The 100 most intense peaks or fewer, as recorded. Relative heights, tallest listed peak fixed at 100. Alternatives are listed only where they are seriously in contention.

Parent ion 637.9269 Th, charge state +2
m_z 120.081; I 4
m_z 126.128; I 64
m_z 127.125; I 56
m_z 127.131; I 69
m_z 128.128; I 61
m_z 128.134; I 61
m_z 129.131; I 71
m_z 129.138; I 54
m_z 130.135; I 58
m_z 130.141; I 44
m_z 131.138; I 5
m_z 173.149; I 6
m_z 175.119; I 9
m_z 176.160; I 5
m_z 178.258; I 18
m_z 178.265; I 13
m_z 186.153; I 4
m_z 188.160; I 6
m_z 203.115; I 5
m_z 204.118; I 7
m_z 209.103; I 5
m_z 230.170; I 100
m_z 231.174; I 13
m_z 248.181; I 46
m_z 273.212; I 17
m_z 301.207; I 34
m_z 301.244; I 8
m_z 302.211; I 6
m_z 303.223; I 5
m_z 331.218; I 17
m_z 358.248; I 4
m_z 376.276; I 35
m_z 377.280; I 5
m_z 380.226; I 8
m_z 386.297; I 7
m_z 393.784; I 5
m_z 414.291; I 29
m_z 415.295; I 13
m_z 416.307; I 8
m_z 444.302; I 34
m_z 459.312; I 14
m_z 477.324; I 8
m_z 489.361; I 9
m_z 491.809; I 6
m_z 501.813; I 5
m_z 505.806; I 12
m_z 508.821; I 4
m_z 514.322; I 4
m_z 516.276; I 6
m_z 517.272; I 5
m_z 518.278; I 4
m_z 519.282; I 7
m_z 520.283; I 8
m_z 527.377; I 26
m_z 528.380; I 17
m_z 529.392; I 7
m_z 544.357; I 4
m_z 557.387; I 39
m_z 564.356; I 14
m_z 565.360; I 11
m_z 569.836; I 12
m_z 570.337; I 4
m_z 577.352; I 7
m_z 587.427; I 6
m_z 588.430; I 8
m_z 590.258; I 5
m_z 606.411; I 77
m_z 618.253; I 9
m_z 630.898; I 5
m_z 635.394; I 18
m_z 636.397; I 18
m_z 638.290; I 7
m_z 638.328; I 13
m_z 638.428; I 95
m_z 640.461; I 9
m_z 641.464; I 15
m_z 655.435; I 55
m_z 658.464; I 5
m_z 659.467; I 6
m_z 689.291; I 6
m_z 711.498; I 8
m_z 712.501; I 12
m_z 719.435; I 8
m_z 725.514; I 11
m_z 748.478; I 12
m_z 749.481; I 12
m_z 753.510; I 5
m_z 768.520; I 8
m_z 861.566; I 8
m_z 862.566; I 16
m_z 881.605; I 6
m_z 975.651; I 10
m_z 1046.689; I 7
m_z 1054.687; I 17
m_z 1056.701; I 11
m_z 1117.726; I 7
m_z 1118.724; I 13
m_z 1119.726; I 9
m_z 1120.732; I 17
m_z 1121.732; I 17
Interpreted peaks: 376.276 [y1 +K[TMT6plex]], 477.324 [y2 +T], 564.356 [y3 +S], 635.394 [y4 +A], 748.478 [y5 +I], 861.566 [y6 +L], 301.207 [b1 +[TMT6plex]-A], 414.291 [b2 +I], 527.377 [b3 +L], 640.461 [b4 +I], 711.498 [b5 +A], 459.312 [y2-H2O], 273.212 [a1], 386.297 [a2], 230.170 [tag ion], 126.128 [tag reporter], 127.125 [tag reporter], 127.131 [tag reporter], 128.128 [tag reporter], 128.134 [tag reporter], 129.131 [tag reporter], 129.138 [tag reporter], 130.135 [tag reporter], 130.141 [tag reporter], 131.138 [tag reporter], 231.174 [tag ion 13C], 302.211 [b1 13C], 377.280 [y1 13C], 415.295 [b2 13C], 528.380 [b3 13C]
Peptide: [TMT6plex]-AILIASTK[TMT6plex]
ID confidence: 99%
Next best: none in contention
PTMs: a TMT 6/10/11-plex tag on the N-terminus and a TMT 6/10/11-plex tag on K8 | Molecular formula: C53[13C]8H109N11[15N]2O15 | Intensity explained: 51% | Cleavages seen: 7 of 7 | Observed mass: 1273.839 Da

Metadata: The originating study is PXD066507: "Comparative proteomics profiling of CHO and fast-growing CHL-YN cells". The sample under study is from Cricetulus griseus. Sample conditions: tmt channels: CHO-K1-IgG cells, CHL-YN-IgG cells, lung tissue (triplicates); fraction: 23. Proteolysis was carried out with trypsin. Instrument and fragmentation method: Orbitrap Fusion Lumos, HCD.